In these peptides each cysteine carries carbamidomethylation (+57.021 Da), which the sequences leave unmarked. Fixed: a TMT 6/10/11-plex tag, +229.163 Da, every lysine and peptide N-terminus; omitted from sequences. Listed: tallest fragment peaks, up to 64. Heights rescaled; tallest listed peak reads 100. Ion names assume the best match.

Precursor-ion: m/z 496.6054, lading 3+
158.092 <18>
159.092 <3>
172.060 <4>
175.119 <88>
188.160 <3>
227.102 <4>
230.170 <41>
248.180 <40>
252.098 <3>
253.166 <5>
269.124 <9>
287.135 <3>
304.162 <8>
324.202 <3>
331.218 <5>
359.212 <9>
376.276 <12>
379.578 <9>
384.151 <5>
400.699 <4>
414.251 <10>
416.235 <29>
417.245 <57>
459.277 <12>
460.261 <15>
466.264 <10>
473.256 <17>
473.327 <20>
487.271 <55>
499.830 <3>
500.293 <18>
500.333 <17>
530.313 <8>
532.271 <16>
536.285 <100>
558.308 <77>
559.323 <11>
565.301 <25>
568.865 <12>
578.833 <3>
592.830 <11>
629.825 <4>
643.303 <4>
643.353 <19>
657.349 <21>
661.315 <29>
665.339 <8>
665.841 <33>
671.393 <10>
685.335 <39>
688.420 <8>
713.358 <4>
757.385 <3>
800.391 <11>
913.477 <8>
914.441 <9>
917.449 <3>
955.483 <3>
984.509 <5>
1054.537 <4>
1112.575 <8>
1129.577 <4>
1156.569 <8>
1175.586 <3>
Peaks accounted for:
m/z 175.119: y1 +R
m/z 304.162: y2 +E
m/z 417.245: y3 +L
m/z 532.271: y4 +D
m/z 661.315: y5 +E
m/z 565.301: y10^2+
m/z 359.212: b1 +E
m/z 416.235: b2 +G
m/z 487.271: b3 +A
m/z 558.308: b4 +A
m/z 671.393: b5 +L
m/z 414.251: b6^2+ +R
m/z 536.285: b8^2+ +ED
m/z 592.830: b9^2+ +L
m/z 657.349: b10^2+ +E
m/z 158.092: y1-NH3
m/z 287.135: y2-NH3
m/z 643.303: y5-H2O
m/z 800.391: y6-NH3
m/z 400.699: y6-NH3^2+
m/z 913.477: y7-NH3
m/z 984.509: y8-NH3
m/z 1112.575: y10-NH3
m/z 1054.537: b8-NH3
m/z 331.218: a1
m/z 459.277: a3
m/z 530.313: a4
m/z 230.170: tag ion
Suggested sequence: EGAALREDLER
Reliability: confident
Monoisotopic mass: 1486.7943 Da
Error: +0.1 ppm
Share of listed intensity explained: 64%
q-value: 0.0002
Source protein: FYVE and coiled-coil domain-containing protein 1 (FYCO1, Q9BQS8)
Neutral mass: 1486.794 Da

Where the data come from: The sample under study is from Homo sapiens. Conditions of this sample: material: lung tissue; clinical group: never-smoker lung adenocarcinoma without EGFR or ALK alteration; extract: tryptic peptides, high-pH reversed-phase fraction, global proteome; fraction: 3. Proteins were proteolysed with trypsin. Tandem mass spectra were obtained on Q Exactive by means of HCD fragmentation.